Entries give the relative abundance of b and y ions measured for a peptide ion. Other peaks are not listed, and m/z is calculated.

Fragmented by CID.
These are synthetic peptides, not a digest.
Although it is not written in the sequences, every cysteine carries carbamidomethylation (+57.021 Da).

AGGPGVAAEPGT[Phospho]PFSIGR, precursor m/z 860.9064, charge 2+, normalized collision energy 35
<peaks>
283.14|20 = b_4
340.16|30 = b_5
345.22|20 = y_3
432.26|40 = y_4
439.23|140 = b_6
510.27|90 = b_7
579.32|20 = y_5
581.30|70 = b_8
606.28|10 = y_11 2+
676.38|280 = y_6
691.33|10 = y_13 2+
710.35|390 = b_9
719.84|50 = y_14 2+
768.37|1000 = y_15 2+
796.88|160 = y_16 2+
807.40|80 = b_10
825.39|50 = y_17 2+
914.41|90 = y_8
1011.47|890 = y_9
1045.44|20 = b_12
1140.51|90 = y_10
1211.55|150 = y_11
1282.58|250 = y_12
1289.56|50 = b_14
1376.59|10 = b_15
1381.65|10 = y_13
1489.67|30 = b_16
1546.69|20 = b_17
</peaks>

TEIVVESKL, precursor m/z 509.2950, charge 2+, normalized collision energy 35
<peaks>
231.10|630 = b_2
260.20|40 = y_2
344.18|360 = b_3
347.23|150 = y_3
394.25|60 = y_7 2+
443.25|1000 = b_4
458.77|40 = y_8 2+
476.27|220 = y_4
542.32|350 = b_5
575.34|480 = y_5
671.36|230 = b_6
674.41|600 = y_6
758.39|200 = b_7
787.49|880 = y_7
886.49|750 = b_8
</peaks>

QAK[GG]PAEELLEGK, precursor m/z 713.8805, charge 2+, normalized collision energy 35
<peaks>
204.13|30 = y_2
333.18|100 = y_3
442.24|190 = b_3
446.26|70 = y_4
491.25|10 = b_8 2+
493.26|20 = y_9 2+
539.29|20 = b_4
559.34|80 = y_5
610.33|10 = b_5
612.32|20 = b_10 2+
614.33|320 = y_10 2+
640.83|40 = b_11 2+
649.85|80 = y_11 2+
688.39|140 = y_6
739.37|10 = b_6
817.43|60 = y_7
868.42|20 = b_7
888.47|20 = y_8
981.50|10 = b_8
985.52|1000 = y_9
1094.58|30 = b_9
1223.63|20 = b_10
1227.66|10 = y_10
1280.65|10 = b_11
</peaks>

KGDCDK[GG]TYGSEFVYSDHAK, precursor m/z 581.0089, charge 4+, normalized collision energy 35
<peaks>
178.11|10 = y_3 2+
218.15|20 = y_2
231.09|10 = b_4 2+
235.62|20 = y_4 2+
273.80|20 = y_7 3+
279.14|20 = y_5 2+
301.15|20 = b_3
307.14|20 = b_7 3+
322.83|10 = y_8 3+
355.21|50 = y_3
360.67|310 = y_6 2+
361.49|10 = b_8 3+
380.50|10 = b_9 3+
394.85|20 = y_10 3+
409.68|20 = b_6 2+
410.20|120 = y_7 2+
413.86|10 = y_11 3+
452.52|50 = b_11 3+
460.20|50 = b_7 2+
461.18|20 = b_4
468.21|40 = y_12 3+
470.24|110 = y_4
483.74|160 = y_8 2+
501.55|200 = b_12 3+
501.90|80 = y_13 3+
534.57|110 = b_13 3+
548.26|130 = y_9 2+
557.27|460 = y_5
570.24|40 = b_9 2+
588.92|30 = b_14 3+
591.77|50 = y_10 2+
613.76|100 = b_10 2+
617.93|50 = b_15 3+
620.29|80 = y_11 2+
620.95|30 = y_15 3+
656.28|100 = b_16 3+
674.30|40 = y_16 3+
678.28|920 = b_11 2+
701.82|170 = y_12 2+
712.64|30 = y_17 3+
720.33|1000 = y_6
725.64|60 = b_18 3+
731.64|50 = y_18 3+
751.81|650 = b_12 2+
752.34|830 = y_13 2+
801.35|370 = b_13 2+
818.35|50 = b_6
819.40|180 = y_7
882.88|80 = b_14 2+
919.39|20 = b_7
926.40|20 = b_15 2+
966.47|30 = y_8
983.91|20 = b_16 2+
</peaks>

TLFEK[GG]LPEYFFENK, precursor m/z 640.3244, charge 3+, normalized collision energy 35
<peaks>
215.14|110 = b_2
261.16|20 = y_2
342.67|10 = y_5 2+
362.21|30 = b_3
390.20|30 = y_3
423.74|10 = b_6 2+
424.20|40 = y_6 2+
472.27|10 = b_7 2+
491.25|30 = b_4
537.27|750 = y_4
593.79|70 = y_9 2+
618.32|20 = b_9 2+
684.34|100 = y_5
691.85|10 = b_10 2+
714.86|90 = y_10 2+
733.39|40 = b_5
779.38|80 = y_11 2+
829.91|20 = b_12 2+
846.47|220 = b_6
847.40|150 = y_6
852.92|1000 = y_12 2+
886.93|10 = b_13 2+
909.46|20 = y_13 2+
976.44|20 = y_7
1072.57|10 = b_8
1073.49|110 = y_8
1186.58|10 = y_9
</peaks>

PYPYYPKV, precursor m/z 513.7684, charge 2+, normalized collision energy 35
<peaks>
261.12|280 = b_2
343.23|50 = y_3
383.71|140 = y_6 2+
455.23|50 = b_7 2+
465.24|50 = y_7 2+
506.30|10 = y_4
669.36|20 = y_5
684.30|50 = b_5
766.41|1000 = y_6
781.36|20 = b_6
929.48|20 = y_7
</peaks>

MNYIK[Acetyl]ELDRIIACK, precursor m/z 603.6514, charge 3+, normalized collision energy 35
<peaks>
246.09|100 = b_2
378.18|30 = y_3
380.73|10 = y_6 2+
409.15|100 = b_3
438.24|20 = y_7 2+
491.26|50 = y_4
494.78|50 = y_8 2+
522.24|100 = b_4
559.31|80 = y_9 2+
644.36|470 = y_10 2+
659.84|30 = b_10 2+
692.34|20 = b_5
700.90|390 = y_11 2+
760.45|20 = y_6
782.43|1000 = y_12 2+
831.92|10 = b_13 2+
839.45|480 = y_13 2+
</peaks>

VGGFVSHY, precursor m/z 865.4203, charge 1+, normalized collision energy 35
<peaks>
319.14|240 = y_2
361.19|40 = b_4
406.17|340 = y_3
460.26|20 = b_5
505.24|100 = y_4
547.29|20 = b_6
652.31|60 = y_5
684.35|1000 = b_7
709.33|160 = y_6
766.35|60 = y_7
</peaks>

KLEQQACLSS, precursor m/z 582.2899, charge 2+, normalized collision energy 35
<peaks>
193.08|100 = y_2
306.17|50 = y_3
371.23|60 = b_3
429.71|40 = b_7 2+
466.20|150 = y_4
486.25|240 = b_8 2+
499.29|70 = b_4
529.77|1000 = b_9 2+
537.23|70 = y_5
627.35|90 = b_5
665.29|50 = y_6
698.38|220 = b_6
793.35|60 = y_7
858.41|220 = b_7
922.39|20 = y_8
971.50|610 = b_8
1058.53|20 = b_9
</peaks>

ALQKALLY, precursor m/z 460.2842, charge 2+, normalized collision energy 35
<peaks>
182.08|720 = y_1
185.13|150 = b_2
295.17|350 = y_2
313.19|80 = b_3
368.22|220 = y_6 2+
369.75|480 = b_7 2+
408.25|40 = y_3
424.77|50 = y_7 2+
441.28|40 = b_4
479.29|20 = y_4
512.32|40 = b_5
607.38|160 = y_5
625.40|300 = b_6
735.44|440 = y_6
738.49|1000 = b_7
</peaks>

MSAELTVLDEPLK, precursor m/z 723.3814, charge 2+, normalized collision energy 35
<peaks>
290.12|10 = b_3
357.25|140 = y_3
419.16|70 = b_4
486.29|200 = y_4
514.31|50 = y_9 2+
532.24|130 = b_5
601.32|480 = y_5
614.35|30 = y_11 2+
633.29|80 = b_6
657.86|10 = y_12 2+
714.40|1000 = y_6
732.36|40 = b_7
813.47|300 = y_7
845.44|110 = b_8
914.52|590 = y_8
960.47|150 = b_9
1027.60|260 = y_9
1089.51|110 = b_10
1156.65|90 = y_10
1227.68|110 = y_11
1299.65|60 = b_12
1314.72|40 = y_12
</peaks>